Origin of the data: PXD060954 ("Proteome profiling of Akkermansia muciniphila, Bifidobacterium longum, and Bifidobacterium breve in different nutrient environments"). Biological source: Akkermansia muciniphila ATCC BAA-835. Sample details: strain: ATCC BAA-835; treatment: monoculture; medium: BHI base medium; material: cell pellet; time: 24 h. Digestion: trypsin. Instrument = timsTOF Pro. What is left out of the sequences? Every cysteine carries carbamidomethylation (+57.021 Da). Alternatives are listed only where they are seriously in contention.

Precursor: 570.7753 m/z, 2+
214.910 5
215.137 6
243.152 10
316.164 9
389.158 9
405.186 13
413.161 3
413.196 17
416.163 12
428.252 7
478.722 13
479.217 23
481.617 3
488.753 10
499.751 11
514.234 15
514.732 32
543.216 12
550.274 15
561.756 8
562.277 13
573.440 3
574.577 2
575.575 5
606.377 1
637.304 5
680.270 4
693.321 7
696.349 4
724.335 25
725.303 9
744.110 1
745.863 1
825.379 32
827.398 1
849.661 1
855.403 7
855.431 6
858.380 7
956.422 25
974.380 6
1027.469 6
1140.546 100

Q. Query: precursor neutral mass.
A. Using (m/z − 1.00728) × 2, the mass is 1139.536 Da.

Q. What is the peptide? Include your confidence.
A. LAMTSSEHHK
Reliability: near certain

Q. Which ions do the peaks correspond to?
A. 1140.546 = p, 825.379 = y7, 956.422 = y8, 724.335 = y6, 413.196 = y7++, 514.234 = y9++, 550.274 = y4, 478.722 = y8++, 316.164 = b3, 1027.469 = y9, 637.304 = y5

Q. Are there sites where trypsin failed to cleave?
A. No site was missed.